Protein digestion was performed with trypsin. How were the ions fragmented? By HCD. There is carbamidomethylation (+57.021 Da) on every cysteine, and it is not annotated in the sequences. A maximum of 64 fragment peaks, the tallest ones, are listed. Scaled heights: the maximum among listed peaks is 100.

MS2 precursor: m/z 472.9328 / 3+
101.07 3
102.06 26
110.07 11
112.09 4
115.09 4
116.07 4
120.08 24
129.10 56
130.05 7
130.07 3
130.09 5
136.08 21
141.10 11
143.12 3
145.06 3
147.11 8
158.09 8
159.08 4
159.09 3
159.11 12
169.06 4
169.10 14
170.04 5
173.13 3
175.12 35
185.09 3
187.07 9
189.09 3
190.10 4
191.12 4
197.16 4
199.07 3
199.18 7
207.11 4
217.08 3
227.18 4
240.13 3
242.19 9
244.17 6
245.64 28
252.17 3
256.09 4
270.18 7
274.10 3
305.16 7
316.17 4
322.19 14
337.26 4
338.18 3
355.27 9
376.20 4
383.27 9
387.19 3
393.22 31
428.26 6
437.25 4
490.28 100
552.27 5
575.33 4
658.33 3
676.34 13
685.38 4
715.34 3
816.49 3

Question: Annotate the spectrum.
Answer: 175.12 (y1 +R) | 322.19 (y2 +F) | 393.22 (y3 +A) | 490.28 (y4 +P) | 245.64 (y4(2+)) | 676.34 (y6 +GE) | 242.19 (b2 +IK) | 355.27 (b3 +I) | 158.09 (y1-NH3) | 305.16 (y2-NH3) | 376.20 (y3-NH3) | 658.33 (y6-H2O) | 337.26 (b3-H2O) | 141.10 (int. PA-CO) | 145.06 (int. GS) | 159.08 (int. EG-CO) | 169.06 (int. EG-H2O) | 169.10 (int. PA) | 187.07 (int. EG) | 189.09 (int. SE-CO) | 199.07 (int. SE-H2O) | 199.18 (int. IL-CO) | 217.08 (int. SE) | 227.18 (int. IL) | 256.09 (int. GSE-H2O) | 274.10 (int. GSE) | 316.17 (int. PAF) | 387.19 (int. LGSE) | 102.06 (imm(E)) | 112.09 (imm(R-NH3)) | 120.08 (imm(F))

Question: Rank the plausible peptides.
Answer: IKILGSEGEPAFR
Probability correct: 99%

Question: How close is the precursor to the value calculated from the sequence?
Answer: From the calculated m/z, 472.9330, an error of -0.5 ppm follows.

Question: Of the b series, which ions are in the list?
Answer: b2 and b3.

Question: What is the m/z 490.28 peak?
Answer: m/z 490.28 is y4: the last 4 residues (PAFR), charge 1+.